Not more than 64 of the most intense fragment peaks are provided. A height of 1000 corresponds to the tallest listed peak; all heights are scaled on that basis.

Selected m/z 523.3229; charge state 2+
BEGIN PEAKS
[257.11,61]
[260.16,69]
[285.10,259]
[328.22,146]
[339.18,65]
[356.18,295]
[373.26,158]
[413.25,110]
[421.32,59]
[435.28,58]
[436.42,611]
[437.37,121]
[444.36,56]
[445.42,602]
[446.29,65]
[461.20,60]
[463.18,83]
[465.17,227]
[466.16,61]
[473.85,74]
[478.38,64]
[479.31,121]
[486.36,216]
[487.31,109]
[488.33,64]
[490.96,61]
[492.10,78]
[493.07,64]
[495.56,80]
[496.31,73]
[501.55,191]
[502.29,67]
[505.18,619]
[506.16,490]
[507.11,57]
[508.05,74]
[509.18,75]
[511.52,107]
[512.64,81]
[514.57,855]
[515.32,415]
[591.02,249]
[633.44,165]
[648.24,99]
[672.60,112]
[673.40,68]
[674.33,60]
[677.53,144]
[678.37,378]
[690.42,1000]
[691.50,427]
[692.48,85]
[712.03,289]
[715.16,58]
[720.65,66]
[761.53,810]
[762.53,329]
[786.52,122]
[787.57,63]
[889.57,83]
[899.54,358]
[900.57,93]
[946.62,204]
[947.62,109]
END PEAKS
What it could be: {"VGQAGFILIK": 0.99}
Elemental formula: C50H84N12O12
Calculated monoisotopic mass: 1044.6332 Da
Error: -1.8 ppm
Intensity explained: 53%
Bonds covered: 9 of 9
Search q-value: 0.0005
Measured neutral mass: 1044.631 Da
Residues the ladder does not order: none
Fragment ions:
260.16: y2
373.26: y3
486.36: y4
633.44: y5
690.42: y6
761.53: y7
889.57: y8
445.42: y8²⁺
946.62: y9
473.85: y9²⁺
285.10: b3
356.18: b4
413.25: b5
786.52: b8
899.54: b9
339.18: b4-NH3
257.11: a3
328.22: a4
514.57: p-H2O²⁺
691.50: y6 M+1
762.53: y7 M+1
787.57: b8 M+1
900.57: b9 M+1
947.62: y9 M+1

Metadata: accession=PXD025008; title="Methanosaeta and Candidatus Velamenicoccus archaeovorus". Experimental condition: run type: fraction series; organism: Methanosaeta and Candidatus Velamenicoccus archaeovorus (enrichment culture); material: cells; medium: methanogenic medium with limonene as carbon source; fraction: gel slice 02. Cleavage enzyme: trypsin. For these measurements the instrument was LTQ Orbitrap Velos and fragmentation was done by CID. Fragment tolerance: 0.5 m/z.